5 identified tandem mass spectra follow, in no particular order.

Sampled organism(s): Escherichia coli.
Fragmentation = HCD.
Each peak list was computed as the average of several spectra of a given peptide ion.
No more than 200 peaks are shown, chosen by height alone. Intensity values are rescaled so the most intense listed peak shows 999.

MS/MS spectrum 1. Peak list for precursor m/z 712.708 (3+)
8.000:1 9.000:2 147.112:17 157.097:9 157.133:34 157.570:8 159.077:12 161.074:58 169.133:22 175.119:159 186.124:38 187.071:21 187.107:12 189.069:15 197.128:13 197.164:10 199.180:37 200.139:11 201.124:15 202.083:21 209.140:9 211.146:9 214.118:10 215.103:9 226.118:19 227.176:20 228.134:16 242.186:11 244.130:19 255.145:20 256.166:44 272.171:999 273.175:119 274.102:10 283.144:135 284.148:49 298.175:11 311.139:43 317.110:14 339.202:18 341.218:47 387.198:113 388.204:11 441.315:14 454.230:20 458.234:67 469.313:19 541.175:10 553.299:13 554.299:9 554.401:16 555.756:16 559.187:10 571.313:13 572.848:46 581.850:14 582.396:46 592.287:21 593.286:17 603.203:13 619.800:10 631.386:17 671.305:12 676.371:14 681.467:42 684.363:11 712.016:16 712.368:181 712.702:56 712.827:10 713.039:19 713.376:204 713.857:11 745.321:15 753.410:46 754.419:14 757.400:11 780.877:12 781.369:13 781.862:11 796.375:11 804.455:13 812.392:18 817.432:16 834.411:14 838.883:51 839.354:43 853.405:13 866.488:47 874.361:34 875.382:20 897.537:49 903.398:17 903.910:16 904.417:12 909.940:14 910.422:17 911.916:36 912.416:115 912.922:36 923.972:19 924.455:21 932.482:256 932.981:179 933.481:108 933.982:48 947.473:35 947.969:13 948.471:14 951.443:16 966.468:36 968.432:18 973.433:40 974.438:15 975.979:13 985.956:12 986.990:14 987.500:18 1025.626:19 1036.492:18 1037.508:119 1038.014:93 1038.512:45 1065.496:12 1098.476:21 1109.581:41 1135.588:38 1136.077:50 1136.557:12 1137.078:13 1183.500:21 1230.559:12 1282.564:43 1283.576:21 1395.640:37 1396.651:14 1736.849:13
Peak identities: 175.119 y1; 272.171 y2; 387.198 y3; 745.321 y6; 874.361 y7; 973.433 y8; 555.756 y9++; 619.800 y10++; 242.186 b2; 255.145 y2-NH3; 339.202 b3-H2O; 923.972 b16-H2O++; 924.455 b16-NH3++; 712.702 prec+++; 273.175 y2 iso1; 388.204 y3 iso1; 713.039 prec+++ iso1; 974.438 y8 iso1
Likeliest peptide: KLN[Deamidated]LLVTDKHVEGWDDPR
How sure: strong
Modified residues: deamidation on N3; Cleavages seen: 9 of 17; Order not fixed by the main ion series: K1-L2, N3-D8, G13-D15

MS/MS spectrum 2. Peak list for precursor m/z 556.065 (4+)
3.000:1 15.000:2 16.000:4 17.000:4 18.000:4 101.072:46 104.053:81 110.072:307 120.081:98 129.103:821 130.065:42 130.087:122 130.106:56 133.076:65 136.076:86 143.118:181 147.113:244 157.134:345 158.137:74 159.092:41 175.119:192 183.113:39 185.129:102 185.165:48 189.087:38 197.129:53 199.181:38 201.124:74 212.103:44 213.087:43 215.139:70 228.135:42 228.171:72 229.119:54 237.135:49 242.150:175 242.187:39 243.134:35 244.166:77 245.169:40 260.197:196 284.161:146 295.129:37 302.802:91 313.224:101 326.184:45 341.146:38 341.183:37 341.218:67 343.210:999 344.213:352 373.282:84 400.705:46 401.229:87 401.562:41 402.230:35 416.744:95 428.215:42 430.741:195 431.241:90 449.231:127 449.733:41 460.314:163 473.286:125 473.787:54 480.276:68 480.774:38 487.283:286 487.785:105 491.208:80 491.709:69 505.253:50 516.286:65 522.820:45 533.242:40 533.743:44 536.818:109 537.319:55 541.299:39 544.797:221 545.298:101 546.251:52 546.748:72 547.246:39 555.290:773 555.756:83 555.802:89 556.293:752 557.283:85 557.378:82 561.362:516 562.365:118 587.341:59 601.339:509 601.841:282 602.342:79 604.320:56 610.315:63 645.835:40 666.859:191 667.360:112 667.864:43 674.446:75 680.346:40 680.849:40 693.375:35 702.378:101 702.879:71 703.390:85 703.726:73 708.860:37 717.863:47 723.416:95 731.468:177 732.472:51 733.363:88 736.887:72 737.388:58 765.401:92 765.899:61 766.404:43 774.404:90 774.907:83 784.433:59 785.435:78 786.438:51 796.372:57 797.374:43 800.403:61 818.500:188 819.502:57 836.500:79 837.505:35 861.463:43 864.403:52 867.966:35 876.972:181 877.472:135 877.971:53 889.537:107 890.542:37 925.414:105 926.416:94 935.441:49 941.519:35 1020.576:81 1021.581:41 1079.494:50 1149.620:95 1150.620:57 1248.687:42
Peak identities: 147.113 y1; 260.197 y2; 373.282 y3; 460.314 y4; 561.362 y5; 674.446 y6; 731.468 y7; 818.500 y8; 889.537 y9; 1020.576 y10; 1149.620 y11; 1248.687 y12; 693.375 y13++; 876.972 y17++; 703.390 y21+++; 242.150 b3; 341.218 b4; 836.500 b9; 487.283 b10++; 536.818 b11++; 601.339 b12++; 401.229 b12+++; 666.859 b13++; 702.378 b14++; 774.404 b16++; 129.103 y1-H2O; 130.087 y1-NH3; 242.187 y2-H2O; 867.966 y17-H2O++; 736.887 b15-H2O++; 765.401 b16-H2O++; 143.118 a2; 313.224 a4; 183.113 internal SL-H2O; 189.087 internal TS; 197.129 internal IT-H2O; 201.124 internal SL; 212.103 internal PN; 215.139 internal IT; 228.135 internal GAV; 228.171 internal VK; 229.119 internal VE; 237.135 internal HV; 505.253 internal PNVGH; 604.320 internal PNVGHV; 104.053 imm(M); 110.072 imm(H); 130.106 y1-H2O iso1; 401.562 b12+++ iso1; 487.785 b10++ iso1; 537.319 b11++ iso1; 562.365 y5 iso1; 601.841 b12++ iso1; 602.342 b12++ iso2; 667.360 b13++ iso1; 667.864 b13++ iso2; 702.879 b14++ iso1; 703.726 y21+++ iso1; 732.472 y7 iso1; 737.388 b15-H2O++ iso1; 765.899 b16-H2O++ iso1; 766.404 b16-H2O++ iso2; 774.907 b16++ iso1; 819.502 y8 iso1; 837.505 b9 iso1; 877.472 y17++ iso1; 877.971 y17++ iso2; 890.542 y9 iso1; 1021.581 y10 iso1; 1150.620 y11 iso1
Likeliest peptide: LGAVKPNVGHVEMASGITSLIK
How sure: very strong
Modified residues: none; Cleavages seen: 17 of 21; Order not fixed by the main ion series: G2-A3, P6-G9

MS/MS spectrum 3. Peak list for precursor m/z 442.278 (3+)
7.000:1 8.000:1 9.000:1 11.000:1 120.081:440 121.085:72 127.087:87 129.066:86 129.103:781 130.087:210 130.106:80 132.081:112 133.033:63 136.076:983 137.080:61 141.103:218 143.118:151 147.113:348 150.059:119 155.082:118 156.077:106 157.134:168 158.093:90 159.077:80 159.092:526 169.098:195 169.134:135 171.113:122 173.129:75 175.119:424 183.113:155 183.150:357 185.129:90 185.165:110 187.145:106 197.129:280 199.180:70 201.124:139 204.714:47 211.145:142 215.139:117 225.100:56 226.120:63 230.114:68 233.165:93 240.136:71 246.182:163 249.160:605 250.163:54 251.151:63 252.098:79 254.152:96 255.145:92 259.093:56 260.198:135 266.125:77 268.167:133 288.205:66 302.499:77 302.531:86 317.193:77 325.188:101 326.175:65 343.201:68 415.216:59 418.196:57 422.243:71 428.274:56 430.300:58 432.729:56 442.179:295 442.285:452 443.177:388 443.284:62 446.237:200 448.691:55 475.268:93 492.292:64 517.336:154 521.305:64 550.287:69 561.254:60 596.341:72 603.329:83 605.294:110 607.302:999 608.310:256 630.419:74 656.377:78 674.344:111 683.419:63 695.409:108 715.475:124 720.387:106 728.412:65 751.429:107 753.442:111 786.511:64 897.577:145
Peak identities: 147.113 y1; 246.182 y2; 430.300 y4; 517.336 y5; 630.419 y6; 897.577 y9; 171.113 b2; 596.341 b6; 695.409 b7; 129.103 y1-H2O; 130.087 y1-NH3; 254.152 b5-H2O++; 475.268 b10-NH3++; 143.118 a2; 442.285 prec+++; 130.106 y1-H2O iso1
Likeliest peptide: LGEKPAVLSAIVK
How sure: strong
Modified residues: none; Cleavages seen: 8 of 12; Order not fixed by the main ion series: L1-G2, E3-K4, P5-A6, A10-I11

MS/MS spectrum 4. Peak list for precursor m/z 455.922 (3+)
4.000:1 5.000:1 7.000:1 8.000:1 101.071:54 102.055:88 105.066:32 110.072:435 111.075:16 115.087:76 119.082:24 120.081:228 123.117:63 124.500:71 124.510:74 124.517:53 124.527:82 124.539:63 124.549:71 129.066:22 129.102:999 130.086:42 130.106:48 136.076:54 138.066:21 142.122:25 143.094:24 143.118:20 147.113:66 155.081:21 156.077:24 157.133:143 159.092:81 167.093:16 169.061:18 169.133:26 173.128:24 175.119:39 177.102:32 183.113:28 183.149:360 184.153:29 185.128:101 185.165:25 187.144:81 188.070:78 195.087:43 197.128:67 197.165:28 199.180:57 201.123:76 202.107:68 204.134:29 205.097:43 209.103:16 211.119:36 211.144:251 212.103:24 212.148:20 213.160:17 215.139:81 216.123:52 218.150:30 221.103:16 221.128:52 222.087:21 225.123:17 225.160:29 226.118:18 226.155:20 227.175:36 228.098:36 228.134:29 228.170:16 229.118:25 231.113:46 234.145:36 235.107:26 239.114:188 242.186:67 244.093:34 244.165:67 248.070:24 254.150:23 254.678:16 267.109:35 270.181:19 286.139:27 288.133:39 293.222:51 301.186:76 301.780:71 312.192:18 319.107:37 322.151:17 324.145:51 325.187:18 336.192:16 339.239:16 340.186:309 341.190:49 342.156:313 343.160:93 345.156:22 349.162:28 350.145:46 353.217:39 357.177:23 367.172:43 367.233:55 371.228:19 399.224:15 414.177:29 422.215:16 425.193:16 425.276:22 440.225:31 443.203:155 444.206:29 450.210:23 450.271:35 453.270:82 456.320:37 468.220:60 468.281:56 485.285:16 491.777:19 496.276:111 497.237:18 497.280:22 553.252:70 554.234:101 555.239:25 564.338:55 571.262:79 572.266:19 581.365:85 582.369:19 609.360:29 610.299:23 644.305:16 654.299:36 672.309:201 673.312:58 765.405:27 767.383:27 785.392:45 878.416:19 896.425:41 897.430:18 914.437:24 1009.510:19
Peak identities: 205.097 y1; 342.156 y2; 443.203 y3; 571.262 y4; 672.309 y5; 785.392 y6; 914.437 y7; 242.186 b2; 339.239 b3; 581.365 b5; 324.145 y2-H2O; 425.193 y3-H2O; 553.252 y4-H2O; 554.234 y4-NH3; 654.299 y5-H2O; 767.383 y6-H2O; 896.425 y7-H2O; 1009.510 y8-H2O; 225.160 b2-NH3; 218.150 b4-NH3++; 564.338 b5-NH3; 340.186 internal PLE; 349.162 internal QTH-H2O; 367.172 internal QTH; 453.270 internal PLEL; 468.220 internal TQTH; 468.281 internal KPLE; 101.071 imm(Q); 102.055 imm(E); 110.072 imm(H); 159.092 imm(W); 111.075 imm(H) iso1; 341.190 internal PLE iso1; 343.160 y2 iso1; 444.206 y3 iso1; 555.239 y4-NH3 iso1; 572.266 y4 iso1; 582.369 b5 iso1; 673.312 y5 iso1; 897.430 y7-H2O iso1
Likeliest peptide: LKPLELTQTHW
How sure: very strong
Modified residues: none; Cleavages seen: 9 of 10; Order not fixed by the main ion series: L1-K2

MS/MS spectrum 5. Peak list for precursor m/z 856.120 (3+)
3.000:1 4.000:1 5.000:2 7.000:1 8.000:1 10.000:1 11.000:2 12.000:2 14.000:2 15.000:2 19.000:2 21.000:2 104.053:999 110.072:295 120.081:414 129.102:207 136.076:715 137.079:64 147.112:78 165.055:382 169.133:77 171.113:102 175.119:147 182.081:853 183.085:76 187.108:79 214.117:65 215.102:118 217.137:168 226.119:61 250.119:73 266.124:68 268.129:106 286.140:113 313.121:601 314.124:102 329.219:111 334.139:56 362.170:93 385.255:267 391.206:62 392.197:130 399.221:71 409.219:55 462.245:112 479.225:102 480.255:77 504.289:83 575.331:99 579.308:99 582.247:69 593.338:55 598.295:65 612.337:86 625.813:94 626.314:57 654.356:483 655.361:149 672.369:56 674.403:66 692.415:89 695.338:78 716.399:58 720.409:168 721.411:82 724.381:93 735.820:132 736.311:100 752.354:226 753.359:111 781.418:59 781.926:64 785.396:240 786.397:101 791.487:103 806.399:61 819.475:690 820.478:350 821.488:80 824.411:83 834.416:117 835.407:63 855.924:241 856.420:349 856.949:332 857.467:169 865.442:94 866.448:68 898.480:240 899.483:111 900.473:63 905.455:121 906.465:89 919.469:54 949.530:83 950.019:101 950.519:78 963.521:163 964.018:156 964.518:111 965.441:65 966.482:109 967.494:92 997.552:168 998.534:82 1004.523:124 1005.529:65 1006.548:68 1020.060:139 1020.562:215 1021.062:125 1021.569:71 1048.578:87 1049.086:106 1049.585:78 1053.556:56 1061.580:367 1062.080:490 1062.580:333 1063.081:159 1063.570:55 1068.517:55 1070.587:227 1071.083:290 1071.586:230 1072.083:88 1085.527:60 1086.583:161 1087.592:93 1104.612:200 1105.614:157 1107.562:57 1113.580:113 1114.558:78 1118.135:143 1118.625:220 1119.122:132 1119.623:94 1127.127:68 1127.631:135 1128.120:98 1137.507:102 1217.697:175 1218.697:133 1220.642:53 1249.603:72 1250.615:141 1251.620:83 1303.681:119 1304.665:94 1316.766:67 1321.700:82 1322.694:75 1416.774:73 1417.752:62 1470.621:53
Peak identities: 182.081 y1; 313.121 y2; 834.416 y7; 905.455 y8; 1004.523 y9; 1250.615 y11; 625.813 y11++; 329.219 b3; 720.409 b6; 819.475 b7; 1104.612 b10; 1217.697 b11; 1316.766 b12; 716.399 b13++; 781.926 b14++; 1020.562 b19++; 1127.631 b21++; 865.442 y16-H2O++; 1086.583 b10-H2O; 1118.625 b21-H2O++; 692.415 a6; 791.487 a7; 171.113 internal VA; 187.108 internal VN[Deamidated]-CO; 215.102 internal VN[Deamidated]; 266.124 internal AGH; 268.129 internal PST-H2O; 286.140 internal PST; 392.197 internal PFF; 399.221 internal PSTI; 409.219 internal GHLT; 479.225 internal SPFF; 104.053 imm(M); 110.072 imm(H); 120.081 imm(F); 136.076 imm(Y); 137.079 imm(Y) iso1; 183.085 y1 iso1; 314.124 y2 iso1; 626.314 y11++ iso1; 721.411 b6 iso1; 820.478 b7 iso1; 821.488 b7 iso2; 835.407 y7 iso1; 906.465 y8 iso1; 1005.529 y9 iso1; 1006.548 y9 iso2; 1021.062 b19++ iso1; 1021.569 b19++ iso2; 1087.592 b10-H2O iso1; 1105.614 b10 iso1; 1119.122 b21-H2O++ iso1; 1119.623 b21-H2O++ iso2; 1128.120 b21++ iso1; 1218.697 b11 iso1; 1251.620 y11 iso1
Likeliest peptide: KISPFFVPSTIVN[Deamidated]MVAGHLTIMY
How sure: very strong
Modified residues: deamidation on N13; Cleavages seen: 13 of 22; Order not fixed by the main ion series: K1-S3, P4-F6, P8-T10, G17-L19, T20-I21